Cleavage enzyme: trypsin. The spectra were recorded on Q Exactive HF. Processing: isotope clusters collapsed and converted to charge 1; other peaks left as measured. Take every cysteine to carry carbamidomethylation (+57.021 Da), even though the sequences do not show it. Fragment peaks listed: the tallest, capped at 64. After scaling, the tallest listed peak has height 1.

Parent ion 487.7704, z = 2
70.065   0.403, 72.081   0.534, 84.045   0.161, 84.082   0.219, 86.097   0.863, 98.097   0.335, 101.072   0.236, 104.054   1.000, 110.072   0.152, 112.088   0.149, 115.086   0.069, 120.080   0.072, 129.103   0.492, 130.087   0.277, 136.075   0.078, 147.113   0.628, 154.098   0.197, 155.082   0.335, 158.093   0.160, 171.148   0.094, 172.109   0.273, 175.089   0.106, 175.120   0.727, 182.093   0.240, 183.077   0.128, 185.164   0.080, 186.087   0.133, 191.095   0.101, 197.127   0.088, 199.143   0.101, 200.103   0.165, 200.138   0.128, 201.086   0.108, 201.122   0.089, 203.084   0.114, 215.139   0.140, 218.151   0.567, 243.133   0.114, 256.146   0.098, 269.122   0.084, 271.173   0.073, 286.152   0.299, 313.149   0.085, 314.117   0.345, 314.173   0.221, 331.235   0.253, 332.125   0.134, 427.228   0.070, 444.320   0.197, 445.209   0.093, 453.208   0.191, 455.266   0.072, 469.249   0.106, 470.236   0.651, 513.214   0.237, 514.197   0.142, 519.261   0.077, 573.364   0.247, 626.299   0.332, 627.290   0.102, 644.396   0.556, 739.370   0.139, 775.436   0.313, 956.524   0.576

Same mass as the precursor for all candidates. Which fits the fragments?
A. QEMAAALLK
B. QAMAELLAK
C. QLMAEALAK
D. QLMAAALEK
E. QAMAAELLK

B: QAMAELLAK. Matched b and y ion counts: 2 for A, 8 for B, 3 for C, 1 for D and 5 for E.

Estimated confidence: 99%
Fragment annotation: 84.045 immonium E-18, 84.082 immonium K-17, 86.097 immonium L/I, 101.072 a1, 104.054 immonium M, 129.103 y1-18, 130.087 y1-17, 147.113 y1, 172.109 a2, 175.089 int. AM-28, 182.093 b2-18, 183.077 b2-17, 200.103 b2, 200.138 y2-18, 201.086 int. AE, 201.122 y2-17, 203.084 int. AM, 215.139 int. EL-28, 218.151 y2, 243.133 int. EL, 314.117 b3-17, 314.173 int. AEL, 331.235 y3, 444.320 y4, 513.214 b5-18, 514.197 b5-17, 573.364 y5, 626.299 b6-18, 644.396 y6, 775.436 y7